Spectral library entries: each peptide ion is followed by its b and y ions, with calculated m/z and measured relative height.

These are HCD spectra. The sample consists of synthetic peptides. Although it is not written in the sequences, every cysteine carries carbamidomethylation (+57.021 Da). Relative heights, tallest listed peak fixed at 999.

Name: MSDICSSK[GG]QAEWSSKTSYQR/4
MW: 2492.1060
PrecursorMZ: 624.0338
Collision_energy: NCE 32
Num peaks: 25
175.119 150 y1
219.080 260 b2
334.107 290 b3
435.227 120 y7(2+)
478.743 230 y8(2+)
553.273 340 y4
571.617 140 y13(3+)
571.783 440 y9(2+)
636.304 380 y10(2+)
654.321 500 y5
671.823 549 y11(2+)
682.981 460 y16(3+)
720.676 110 y17(3+)
735.852 430 y12(2+)
759.018 160 y18(3+)
788.029 549 y19(3+)
856.921 190 y13(2+)
869.448 310 y7
900.437 490 y14(2+)
943.953 999 y15(2+)
956.480 400 y8
1023.969 759 y16(2+)
1142.559 240 y9
1271.601 130 y10
1342.639 130 y11

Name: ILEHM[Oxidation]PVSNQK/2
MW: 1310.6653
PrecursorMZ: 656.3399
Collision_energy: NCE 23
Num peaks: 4
478.735 999 y8(2+)
543.256 999 y9(2+)
640.312 999 b5
672.367 999 y6

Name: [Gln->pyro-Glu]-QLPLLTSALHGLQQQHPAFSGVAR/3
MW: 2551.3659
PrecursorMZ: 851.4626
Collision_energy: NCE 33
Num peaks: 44
175.119 90 y1
225.123 10 b2
246.156 30 y2
322.176 729 b3
345.224 10 y3
402.246 40 y4
402.722 80 y8(2+)
435.260 490 b4
471.251 70 y9(2+)
489.278 80 y5
548.344 160 b5
599.310 20 y11(2+)
636.346 90 y6
649.392 140 b6
663.339 40 y12(2+)
707.383 170 y7
719.881 30 y13(2+)
748.392 300 y14(2+)
804.436 999 y8
806.446 80 b15(2+)
807.461 20 b8
816.921 480 y15(2+)
873.463 140 y16(2+)
874.976 50 b16(2+)
908.982 100 y17(2+)
923.502 10 b17(2+)
941.495 180 y9
952.498 230 y18(2+)
1003.022 430 y19(2+)
1057.604 30 b10
1059.564 140 y20(2+)
1069.554 60 y10
1114.625 20 b11
1116.106 40 y21(2+)
1164.632 20 y22(2+)
1197.612 60 y11
1227.710 20 b12
1325.671 40 y12
1355.768 20 b13
1438.755 20 y13
1483.827 20 b14
1495.776 90 y14
1611.885 30 b15
1632.835 20 y15

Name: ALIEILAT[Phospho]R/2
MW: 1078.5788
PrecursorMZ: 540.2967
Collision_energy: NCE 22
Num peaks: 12
175.119 100 y1
185.128 579 b2
298.213 430 b3
356.133 120 y2
427.170 320 y3
427.255 509 b4
448.236 879 y7(2+)
504.778 120 y8(2+)
653.338 549 y5
724.460 80 b7
782.381 999 y6
895.465 869 y7

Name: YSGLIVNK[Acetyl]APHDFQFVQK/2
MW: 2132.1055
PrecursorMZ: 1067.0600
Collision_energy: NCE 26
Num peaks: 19
275.171 80 y2
308.124 60 b3
421.208 210 b4
534.292 190 b5
633.361 70 b6
796.435 120 y6
800.418 250 y13(2+)
856.960 110 y14(2+)
917.509 200 b8
929.978 100 b16(2+)
942.012 130 y16(2+)
988.546 120 b9
1048.521 120 y8
1145.574 999 y9
1216.611 589 y10
1386.716 210 y11
1500.759 310 y12
1599.828 330 y13
1612.812 70 b14

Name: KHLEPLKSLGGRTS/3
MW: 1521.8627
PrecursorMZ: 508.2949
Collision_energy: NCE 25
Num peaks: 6
106.050 10 y1
477.242 20 y5
508.288 999 b4
629.362 20 y12(2+)
677.358 20 y7
697.891 60 y13(2+)

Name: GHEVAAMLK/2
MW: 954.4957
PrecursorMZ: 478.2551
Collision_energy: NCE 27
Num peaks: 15
147.113 310 y1
195.088 999 b2
260.197 170 y2
324.130 340 b3
391.237 70 y3
423.199 80 b4
449.744 290 y8(2+)
462.274 70 y4
494.236 70 b5
533.312 170 y5
565.273 220 b6
632.380 300 y6
696.313 250 b7
761.423 679 y7
809.397 90 b8